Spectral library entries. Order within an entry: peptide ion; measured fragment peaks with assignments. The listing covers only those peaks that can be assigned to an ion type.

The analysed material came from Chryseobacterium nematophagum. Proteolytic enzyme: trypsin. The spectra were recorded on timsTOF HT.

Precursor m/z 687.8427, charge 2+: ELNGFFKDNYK
310.176; I=2 (y2)
319.142; I=2 (int NGF)
339.167; I=3 (b3-18)
396.190; I=5 (b4-18)
414.198; I=3 (b4)
424.220; I=5 (y3)
521.234; I=2 (y4-18)
539.247; I=10 (y4)
561.266; I=3 (b5)
650.315; I=3 (y5-17)
667.342; I=13 (y5)
814.411; I=24 (y6)
933.451; I=4 (b8-18)
951.454; I=4 (b8)
961.482; I=9 (y7)
1001.472; I=3 (y8-17)
1018.502; I=21 (y8)
1065.505; I=3 (b9)
1132.542; I=40 (y9)
1227.612; I=2 (y10-18)
1245.628; I=10 (y10)
1374.671; I=100 (parent)
Confidence in the match: near certain

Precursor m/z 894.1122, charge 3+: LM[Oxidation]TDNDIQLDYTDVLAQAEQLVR
515.337; I=12 (y4)
644.373; I=48 (y5)
706.271; I=18 (b6)
715.415; I=42 (y6)
801.338; I=26 (b7-18)
819.352; I=33 (b7)
826.430; I=13 (y7-17)
843.470; I=33 (y7)
914.505; I=100 (y8)
947.413; I=41 (b8)
1027.592; I=44 (y9)
1060.503; I=9 (b9)
1175.526; I=35 (b10)
1241.696; I=9 (y11)
1554.662; I=19 (b13)
1653.735; I=23 (b14)
2036.962; I=11 (b18)
Confidence in the match: near certain

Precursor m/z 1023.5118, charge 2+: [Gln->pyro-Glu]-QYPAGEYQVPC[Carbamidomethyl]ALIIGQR
355.161; I=22 (int PAGE)
360.198; I=26 (y3)
473.285; I=35 (y4)
478.196; I=8 (int GEYQ)
500.216; I=23 (b5)
518.228; I=9 (int PAGEY)
586.366; I=29 (y5)
629.255; I=40 (b6)
646.286; I=43 (int PAGEYQ)
699.449; I=16 (y6)
770.491; I=10 (y7)
792.320; I=42 (b7)
877.951; I=8 (y16-17^2)
886.475; I=21 (y16^2)
920.380; I=28 (b8)
1019.449; I=93 (b9)
1027.576; I=100 (y9)
1126.639; I=26 (y10)
1254.704; I=10 (y11)
1417.755; I=9 (y12)
Confidence in the match: near certain

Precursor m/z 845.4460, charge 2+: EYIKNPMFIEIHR
406.198; I=1 (b3)
534.293; I=4 (b4)
554.301; I=2 (y4)
630.325; I=6 (b5-18)
642.851; I=5 (y10^2)
648.337; I=15 (b5)
667.392; I=2 (y5)
814.460; I=3 (y6)
836.438; I=2 (parent-18^2)
1042.552; I=21 (y8)
1156.594; I=5 (y9)
1397.774; I=6 (y11)
1560.850; I=3 (y12)
1689.880; I=100 (parent)
Confidence in the match: near certain